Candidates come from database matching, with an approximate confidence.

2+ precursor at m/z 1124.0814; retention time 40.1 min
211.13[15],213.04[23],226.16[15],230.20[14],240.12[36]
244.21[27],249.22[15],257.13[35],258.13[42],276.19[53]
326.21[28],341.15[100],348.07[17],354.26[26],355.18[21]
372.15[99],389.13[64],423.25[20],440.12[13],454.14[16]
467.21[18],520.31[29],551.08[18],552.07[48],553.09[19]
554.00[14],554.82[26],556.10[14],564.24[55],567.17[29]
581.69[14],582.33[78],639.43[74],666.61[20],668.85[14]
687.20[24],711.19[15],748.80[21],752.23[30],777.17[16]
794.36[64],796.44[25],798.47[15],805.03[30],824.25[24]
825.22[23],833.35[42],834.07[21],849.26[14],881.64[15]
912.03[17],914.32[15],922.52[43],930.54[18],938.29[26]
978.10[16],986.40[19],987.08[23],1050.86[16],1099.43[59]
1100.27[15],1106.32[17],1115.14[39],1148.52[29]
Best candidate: KKDPLPDQPEPSYLSYIEK
Reliability: firm, 99%
Next best: none
Chemical formula: C103H159N23O33
Calculated monoisotopic mass: 2246.1471 Da
Precursor error: +0.5 ppm
Backbone bonds with an ion: 11 of 18
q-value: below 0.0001
Protein match: Plipastatin synthase subunit A (ppsA, P39845)
Organism: Bacillus subtilis
Identified fragments: [(240.12, "b2-NH3"), (257.13, "b2"), (276.19, "y2"), (354.26, "b3-H2O"), (372.15, "b3"), (389.13, "y3"), (552.07, "y4"), (553.09, "y4 13C"), (564.24, "b5-H2O"), (582.33, "b5"), (639.43, "y5"), (752.23, "y6"), (794.36, "b7"), (805.03, "b14²⁺"), (833.35, "y14²⁺"), (922.52, "b8"), (1099.43, "y9"), (1100.27, "y9 13C"), (1115.14, "prec-H2O²⁺"), (1148.52, "b10")]

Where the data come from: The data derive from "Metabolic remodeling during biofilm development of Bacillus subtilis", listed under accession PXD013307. The biological source of the sample is Bacillus subtilis subsp. subtilis NCIB 3610 = ATCC 6051 = DSM 10. Conditions of this sample: strain: NCIB 3610; material: pellicle biofilm cells; time: 32 h. Protease used: trypsin. The method of fragmentation was HCD. Fragment tolerance: 0.5 m/z.